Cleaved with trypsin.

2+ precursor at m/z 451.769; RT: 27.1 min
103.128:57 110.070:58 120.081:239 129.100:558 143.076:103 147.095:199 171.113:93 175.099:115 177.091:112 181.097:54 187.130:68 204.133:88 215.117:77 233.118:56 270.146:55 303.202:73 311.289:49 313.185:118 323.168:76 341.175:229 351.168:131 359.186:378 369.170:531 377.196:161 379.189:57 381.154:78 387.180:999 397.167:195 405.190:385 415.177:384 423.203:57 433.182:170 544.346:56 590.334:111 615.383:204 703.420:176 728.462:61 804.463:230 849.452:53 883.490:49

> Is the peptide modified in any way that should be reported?
None to report.

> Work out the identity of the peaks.
204.133: y2, 303.202: y3, 544.346: y5, 615.383: y6, 728.462: y7, 359.186: b4, 270.146: b3-H2O, 341.175: b4-H2O

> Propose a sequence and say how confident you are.
SSLAQLVGK
Estimated confidence: 99%

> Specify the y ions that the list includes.
y2, y3, y5, y6 and y7.

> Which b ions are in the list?
b4.

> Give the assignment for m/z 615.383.
The ion observed at m/z 615.383 is y6. It represents the last 6 residues (AQLVGK), charge 1+.

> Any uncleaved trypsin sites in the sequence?
Count: 0.